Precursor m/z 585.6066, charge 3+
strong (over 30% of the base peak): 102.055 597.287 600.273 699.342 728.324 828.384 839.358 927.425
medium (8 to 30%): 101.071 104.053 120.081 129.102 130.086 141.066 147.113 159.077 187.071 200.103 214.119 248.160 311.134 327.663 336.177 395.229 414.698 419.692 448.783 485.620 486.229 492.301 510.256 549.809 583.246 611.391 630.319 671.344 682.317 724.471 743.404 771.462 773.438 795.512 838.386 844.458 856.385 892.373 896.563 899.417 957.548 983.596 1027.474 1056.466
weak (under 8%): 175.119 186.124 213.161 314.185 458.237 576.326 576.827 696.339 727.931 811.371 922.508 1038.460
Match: KGQGDNVEAQMSDFTK
Estimated confidence: 0.99
PTMs: none
Formula: C72H115N21O28S
Precursor error: +2.2 ppm
Share of listed intensity explained: 69%
From protein: beta-N-acetylhexosaminidase (Amuc_1032, B2UQX3)
Labelled peaks:
| m/z | ion |
|---|---|
| 101.071 | Imm-Q |
| 102.055 | Imm-E |
| 104.053 | Imm-M |
| 120.081 | Imm-F |
| 129.102 | y1-H2O |
| 130.086 | y1-NH3 |
| 147.113 | y1 |
| 186.124 | b2 |
| 200.103 | int. AQ |
| 248.160 | y2 |
| 314.185 | b3 |
| 395.229 | y3 |
| 414.698 | b8^2+ |
| 419.692 | y7-H2O^2+ |
| 486.229 | b5 |
| 510.256 | y4 |
| 583.246 | b6-NH3 |
| 597.287 | y5 |
| 600.273 | b6 |
| 671.344 | a7 |
| 682.317 | b7-NH3 |
| 699.342 | b7 |
| 728.324 | y6 |
| 828.384 | b8 |
| 839.358 | y7-NH3 |
| 856.385 | y7 |
| 899.417 | b9 |
| 927.425 | y8 |
| 1027.474 | b10 |
| 1038.460 | y9-H2O |
| 1056.466 | y9 |
Likely also present: VNLTITAGPER [z=2] - y1 175.119, b2 214.119, y4 458.237, y6 630.319, y7 743.404, y8 844.458

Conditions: The sample is from Akkermansia muciniphila ATCC BAA-835. Recorded for this sample: strain: MucT (ATCC BAA-835); material: cells; medium: basal medium; treatment: vehicle control; time: 12 h. The protease here was trypsin. Fragmentation was carried out by HCD, with Orbitrap Exploris 480 as the instrument.